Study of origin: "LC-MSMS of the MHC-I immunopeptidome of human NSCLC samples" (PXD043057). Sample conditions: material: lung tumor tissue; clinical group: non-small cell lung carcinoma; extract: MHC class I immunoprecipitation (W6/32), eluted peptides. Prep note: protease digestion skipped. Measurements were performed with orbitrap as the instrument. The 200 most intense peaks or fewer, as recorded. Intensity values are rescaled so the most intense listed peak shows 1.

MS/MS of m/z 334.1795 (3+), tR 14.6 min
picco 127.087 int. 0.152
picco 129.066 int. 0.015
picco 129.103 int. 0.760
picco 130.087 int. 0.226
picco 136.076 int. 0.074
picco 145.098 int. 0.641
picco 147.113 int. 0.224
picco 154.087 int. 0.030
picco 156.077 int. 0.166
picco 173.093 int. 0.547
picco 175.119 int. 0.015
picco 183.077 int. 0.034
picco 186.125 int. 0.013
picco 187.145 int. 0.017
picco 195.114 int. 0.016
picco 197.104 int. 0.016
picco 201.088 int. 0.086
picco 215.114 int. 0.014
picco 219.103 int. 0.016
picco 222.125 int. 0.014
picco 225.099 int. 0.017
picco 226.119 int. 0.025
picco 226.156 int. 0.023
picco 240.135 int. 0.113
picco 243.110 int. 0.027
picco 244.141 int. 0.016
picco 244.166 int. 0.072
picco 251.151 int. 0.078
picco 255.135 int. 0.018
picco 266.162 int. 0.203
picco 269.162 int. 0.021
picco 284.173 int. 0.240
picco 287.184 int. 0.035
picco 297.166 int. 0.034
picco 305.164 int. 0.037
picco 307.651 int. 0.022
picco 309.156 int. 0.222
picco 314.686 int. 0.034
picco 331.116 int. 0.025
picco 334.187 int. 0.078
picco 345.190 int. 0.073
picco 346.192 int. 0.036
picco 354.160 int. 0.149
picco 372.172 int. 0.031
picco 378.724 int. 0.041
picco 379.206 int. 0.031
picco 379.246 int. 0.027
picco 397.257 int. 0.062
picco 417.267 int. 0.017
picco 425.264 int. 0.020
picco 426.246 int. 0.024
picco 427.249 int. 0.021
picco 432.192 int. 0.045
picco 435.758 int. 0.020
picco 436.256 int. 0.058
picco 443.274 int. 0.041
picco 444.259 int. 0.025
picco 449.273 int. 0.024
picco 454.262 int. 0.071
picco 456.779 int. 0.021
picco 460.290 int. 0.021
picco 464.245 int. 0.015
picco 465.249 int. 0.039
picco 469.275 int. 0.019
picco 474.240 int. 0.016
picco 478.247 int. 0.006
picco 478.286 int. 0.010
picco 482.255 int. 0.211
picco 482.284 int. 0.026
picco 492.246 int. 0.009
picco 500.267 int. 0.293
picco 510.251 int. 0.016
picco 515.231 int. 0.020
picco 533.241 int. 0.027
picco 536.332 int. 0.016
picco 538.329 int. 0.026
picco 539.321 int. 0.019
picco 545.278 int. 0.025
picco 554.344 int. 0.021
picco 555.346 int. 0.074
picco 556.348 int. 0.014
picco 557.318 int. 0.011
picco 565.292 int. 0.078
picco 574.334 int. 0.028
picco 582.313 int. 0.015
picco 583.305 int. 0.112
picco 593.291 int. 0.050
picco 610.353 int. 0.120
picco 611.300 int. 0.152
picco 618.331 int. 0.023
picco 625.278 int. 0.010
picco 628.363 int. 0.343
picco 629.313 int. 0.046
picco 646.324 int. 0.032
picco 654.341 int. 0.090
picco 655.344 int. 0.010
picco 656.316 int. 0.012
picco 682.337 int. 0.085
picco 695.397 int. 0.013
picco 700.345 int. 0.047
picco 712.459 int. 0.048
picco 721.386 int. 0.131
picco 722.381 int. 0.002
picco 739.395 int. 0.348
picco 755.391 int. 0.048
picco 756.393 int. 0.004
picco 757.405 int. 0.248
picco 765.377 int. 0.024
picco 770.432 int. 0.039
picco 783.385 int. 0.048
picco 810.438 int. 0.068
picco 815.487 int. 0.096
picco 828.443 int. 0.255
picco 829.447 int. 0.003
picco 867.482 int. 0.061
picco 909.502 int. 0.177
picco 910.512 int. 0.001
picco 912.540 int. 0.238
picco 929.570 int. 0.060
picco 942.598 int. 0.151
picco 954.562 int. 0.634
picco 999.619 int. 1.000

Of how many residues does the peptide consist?
The peptide is 9 residues long.

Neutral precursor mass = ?
M = (m/z − 1.00728) × 3 = 999.517 Da.

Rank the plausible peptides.
ATAEKCLHK
Probability: 99%

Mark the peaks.
147.11 = y1, 284.17 = y2, 397.26 = y3, 500.27 = y4, 628.36 = y5, 314.69 = y5 2+, 757.41 = y6, 379.21 = y6 2+, 828.44 = y7, 465.25 = y8 2+, 173.09 = b2, 129.10 = y1-H2O, 130.09 = y1-NH3, 266.16 = y2-H2O, 379.25 = y3-H2O, 482.26 = y4-H2O, 739.40 = y6-H2O, 810.44 = y7-H2O, 226.12 = b3-H2O, 145.10 = a2, 354.16 = int. CLH, 432.19 = int. AEKC, 474.24 = int. EKCL, 829.45 = y7 M+1

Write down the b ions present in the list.
b2.

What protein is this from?
tRNA selenocysteine 1-associated protein 1 (TRNAU1AP, Q9NX07), residues 56 to 64.

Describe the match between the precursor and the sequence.
The calculated m/z equals 334.1797; accordingly, the error equals -0.5 ppm.